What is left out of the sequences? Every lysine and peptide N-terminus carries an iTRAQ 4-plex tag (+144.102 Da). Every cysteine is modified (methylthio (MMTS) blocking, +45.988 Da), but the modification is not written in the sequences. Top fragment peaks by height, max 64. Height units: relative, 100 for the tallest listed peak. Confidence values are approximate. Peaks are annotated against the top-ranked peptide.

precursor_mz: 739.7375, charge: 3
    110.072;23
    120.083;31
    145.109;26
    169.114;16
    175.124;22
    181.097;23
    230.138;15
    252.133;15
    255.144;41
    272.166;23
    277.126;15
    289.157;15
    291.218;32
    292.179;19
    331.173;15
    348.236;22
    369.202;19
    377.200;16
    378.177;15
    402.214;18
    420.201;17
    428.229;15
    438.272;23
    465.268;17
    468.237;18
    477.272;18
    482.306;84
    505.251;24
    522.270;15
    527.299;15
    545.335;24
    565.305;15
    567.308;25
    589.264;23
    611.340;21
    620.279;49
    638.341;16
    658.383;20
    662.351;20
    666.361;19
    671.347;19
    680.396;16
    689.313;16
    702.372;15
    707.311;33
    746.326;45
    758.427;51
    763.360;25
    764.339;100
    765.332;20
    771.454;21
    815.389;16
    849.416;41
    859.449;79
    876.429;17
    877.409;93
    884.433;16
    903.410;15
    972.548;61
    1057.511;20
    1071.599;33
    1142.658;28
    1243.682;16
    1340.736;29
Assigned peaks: 272.166 [y_2 +PR], 482.306 [y_4 +PL], 611.340 [y_5 +E], 758.427 [y_6 +F], 859.449 [y_7 +T], 972.548 [y_8 +L], 1071.599 [y_9 +V], 1142.658 [y_10 +A], 1243.682 [y_11 +T], 1340.736 [y_12 +P], 377.200 [b_2 +TM], 505.251 [b_3 +Q], 620.279 [b_4 +D], 707.311 [b_5 +S], 764.339 [b_6 +G], 877.409 [b_7 +L], 255.144 [y_2-NH3], 527.299 [y_9-H2O++], 689.313 [b_5-H2O], 746.326 [b_6-H2O], 1057.511 [b_9-H2O], 849.416 [a_7], 120.083 [immonium F], 145.109 [whole tag]
Call: TMQDSGLPTAVLTFEPLPR - probable
Monoisotopic mass: 2216.1633 Da; Precursor mass error: +12.3 ppm; Explained intensity: 56%; Bond coverage: 15 of 18; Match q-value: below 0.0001; Species: Acidithiobacillus ferrooxidans; Stretches of unproven order: T1-M2, P16-L17, P18-R19

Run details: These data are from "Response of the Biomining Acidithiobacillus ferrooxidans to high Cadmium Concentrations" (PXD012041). Material from Acidithiobacillus ferrooxidans ATCC 53993 was analysed. Experimental condition: strain: ATCC 53993; material: cells; itraq mix: control (114), adapted to 100 mM CdSO4 (115), 60 min shock in 75 mM CdSO4 (116). The digestion used trypsin. Instrument of acquisition: TripleTOF 5600.